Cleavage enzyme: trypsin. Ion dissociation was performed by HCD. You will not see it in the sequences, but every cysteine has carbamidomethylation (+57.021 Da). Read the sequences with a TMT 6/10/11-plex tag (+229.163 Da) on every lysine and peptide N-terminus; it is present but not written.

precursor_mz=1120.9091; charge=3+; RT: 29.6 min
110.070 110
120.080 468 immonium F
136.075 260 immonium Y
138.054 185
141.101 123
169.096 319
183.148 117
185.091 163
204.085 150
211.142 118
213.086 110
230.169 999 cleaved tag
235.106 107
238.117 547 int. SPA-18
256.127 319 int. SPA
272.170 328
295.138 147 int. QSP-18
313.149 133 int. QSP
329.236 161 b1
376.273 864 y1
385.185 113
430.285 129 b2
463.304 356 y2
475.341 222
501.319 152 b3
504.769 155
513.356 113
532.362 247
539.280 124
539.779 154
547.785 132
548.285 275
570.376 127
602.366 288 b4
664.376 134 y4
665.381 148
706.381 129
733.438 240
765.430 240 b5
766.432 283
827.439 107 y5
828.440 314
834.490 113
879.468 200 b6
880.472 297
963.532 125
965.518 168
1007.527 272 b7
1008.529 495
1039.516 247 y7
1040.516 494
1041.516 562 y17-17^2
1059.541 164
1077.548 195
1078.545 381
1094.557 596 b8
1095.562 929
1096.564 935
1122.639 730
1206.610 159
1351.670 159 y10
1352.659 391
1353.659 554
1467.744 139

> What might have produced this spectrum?
1. VTATYNQSPASFLSSILPSQPDYSNSK | 0.99

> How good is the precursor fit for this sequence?
The theoretical value, m/z 1120.9170, yields a relative error of -7.0 ppm.

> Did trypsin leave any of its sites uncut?
None.